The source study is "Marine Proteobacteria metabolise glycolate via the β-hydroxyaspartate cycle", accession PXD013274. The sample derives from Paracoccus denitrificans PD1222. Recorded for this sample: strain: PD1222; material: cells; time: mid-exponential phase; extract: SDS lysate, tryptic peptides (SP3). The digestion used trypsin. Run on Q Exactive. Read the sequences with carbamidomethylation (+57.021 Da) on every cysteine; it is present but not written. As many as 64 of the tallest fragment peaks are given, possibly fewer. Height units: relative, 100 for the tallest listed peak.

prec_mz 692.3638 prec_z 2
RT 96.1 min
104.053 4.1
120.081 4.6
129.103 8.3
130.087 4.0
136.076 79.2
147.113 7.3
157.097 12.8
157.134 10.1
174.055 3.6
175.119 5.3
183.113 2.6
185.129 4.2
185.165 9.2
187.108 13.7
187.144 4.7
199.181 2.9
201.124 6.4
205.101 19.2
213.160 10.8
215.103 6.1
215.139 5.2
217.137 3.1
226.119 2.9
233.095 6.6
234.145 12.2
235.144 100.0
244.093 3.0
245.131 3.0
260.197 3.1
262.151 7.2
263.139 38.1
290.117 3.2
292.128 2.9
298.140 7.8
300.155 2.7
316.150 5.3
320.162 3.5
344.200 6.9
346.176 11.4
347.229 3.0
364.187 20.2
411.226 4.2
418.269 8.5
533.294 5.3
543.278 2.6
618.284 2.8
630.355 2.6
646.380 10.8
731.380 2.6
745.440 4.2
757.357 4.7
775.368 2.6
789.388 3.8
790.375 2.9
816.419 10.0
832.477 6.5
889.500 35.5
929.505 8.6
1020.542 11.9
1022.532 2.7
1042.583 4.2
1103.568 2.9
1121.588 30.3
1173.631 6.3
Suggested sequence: YVTMGSVLDAISK
Confidence: high
Theoretical neutral mass: 1382.7116 Da
Mass error: +1.1 ppm
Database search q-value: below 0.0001
Organism: Paracoccus denitrificans
Precursor neutral mass: 1382.713 Da
Order not fixed by the main ion series: Y1-V2
Fragment matches:
235.144 → a2
136.076 → immonium Y
263.139 → b2
889.500 → y9
1121.588 → y11
364.187 → b3
205.101 → TM-CO internal
187.108 → SV internal
234.145 → y2
1020.542 → y10
346.176 → b3-H2O
213.160 → VL internal
646.380 → y6
157.134 → AI-CO internal
185.165 → VL-CO internal
418.269 → y4
129.103 → y1-H2O
147.113 → y1
233.095 → TM internal
832.477 → y8
201.124 → VT internal
533.294 → y5
185.129 → AI internal
745.440 → y7
104.053 → immonium M
130.087 → y1-NH3
290.117 → TMG internal
245.131 → b2-H2O
347.229 → y3
1103.568 → y11-H2O
300.155 → LDA internal
183.113 → VT-H2O internal